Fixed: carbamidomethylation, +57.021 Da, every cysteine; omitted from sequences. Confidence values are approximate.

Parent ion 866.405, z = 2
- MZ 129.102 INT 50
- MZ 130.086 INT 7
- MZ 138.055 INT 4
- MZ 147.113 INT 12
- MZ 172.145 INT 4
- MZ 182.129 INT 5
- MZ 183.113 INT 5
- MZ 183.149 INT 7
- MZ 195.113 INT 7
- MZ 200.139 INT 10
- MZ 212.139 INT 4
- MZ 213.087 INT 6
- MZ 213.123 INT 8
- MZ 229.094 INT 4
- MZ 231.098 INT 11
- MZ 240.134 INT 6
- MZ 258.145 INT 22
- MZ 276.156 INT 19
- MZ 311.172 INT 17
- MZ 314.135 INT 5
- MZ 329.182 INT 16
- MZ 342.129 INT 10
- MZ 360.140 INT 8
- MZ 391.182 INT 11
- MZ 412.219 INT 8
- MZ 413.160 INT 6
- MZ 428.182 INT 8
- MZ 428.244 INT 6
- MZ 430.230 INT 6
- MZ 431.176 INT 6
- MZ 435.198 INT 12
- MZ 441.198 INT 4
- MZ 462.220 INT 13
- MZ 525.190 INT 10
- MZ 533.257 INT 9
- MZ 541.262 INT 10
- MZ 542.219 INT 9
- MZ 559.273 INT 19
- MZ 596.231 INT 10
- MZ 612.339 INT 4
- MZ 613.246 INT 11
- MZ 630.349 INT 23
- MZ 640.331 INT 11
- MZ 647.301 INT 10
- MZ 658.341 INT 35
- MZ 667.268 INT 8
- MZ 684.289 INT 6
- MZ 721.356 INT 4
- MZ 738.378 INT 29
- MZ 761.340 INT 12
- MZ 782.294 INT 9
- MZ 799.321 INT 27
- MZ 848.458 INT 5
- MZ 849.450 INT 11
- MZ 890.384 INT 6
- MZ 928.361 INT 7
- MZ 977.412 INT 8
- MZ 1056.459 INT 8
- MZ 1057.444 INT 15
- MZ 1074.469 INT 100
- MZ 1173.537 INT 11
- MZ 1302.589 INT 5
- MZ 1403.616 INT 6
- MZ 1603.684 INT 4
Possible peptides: {"KAETEVPSENNAADEK": "99%"}
Modified residues: none | Chemical formula: C70H114N20O31 | Theoretical neutral mass: 1730.7959 Da | Matched intensity: 72% | Cleavages seen: 14 of 15 | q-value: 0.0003 | From protein: Peptidyl-prolyl cis-trans isomerase (TDE_2287, Q73KD1) | Protein positions: 27-42 | Taxon: Treponema denticola | Measured neutral mass: 1730.795 Da
Peak labels:
| m/z | ion |
|---|---|
| 1074.469 | y10 |
| 129.102 | y1-H2O |
| 658.341 | b6 |
| 630.349 | a6 |
| 258.145 | y2-H2O |
| 559.273 | b5 |
| 276.156 | y2 |
| 311.172 | b3-H2O |
| 329.182 | b3 |
| 1057.444 | y10-NH3 |
| 462.220 | y4 |
| 147.113 | y1 |
| 761.340 | y7 |
| 640.331 | b6-H2O |
| 1173.537 | y11 |
| 231.098 | internal ET |
| 391.182 | y3 |
| 200.139 | b2 |
| 647.301 | y6 |
| 342.129 | internal ETE-H2O |
| 541.262 | b5-H2O |
| 542.219 | internal PSENN |
| 533.257 | y5 |
| 360.140 | internal ETE |
| 1056.459 | y10-H2O |
| 977.412 | y9 |
| 412.219 | b4-H2O |
| 130.086 | y1-NH3 |
| 1403.616 | y13 |
| 213.087 | internal ET-H2O |
| 431.176 | internal AETE |
| 430.230 | b4 |
| 890.384 | y8 |
| 182.129 | b2-H2O |
| 183.113 | b2-NH3 |
| 314.135 | internal PSE |
| 1302.589 | y12 |
| 172.145 | a2 |
| 229.094 | internal NN |

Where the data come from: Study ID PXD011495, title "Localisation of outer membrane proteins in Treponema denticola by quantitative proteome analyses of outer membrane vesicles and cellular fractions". The specimen is from Treponema denticola ATCC 35405. The peptides come from proteins digested with trypsin. Spectra were acquired by HCD fragmentation; the instrument was Q Exactive.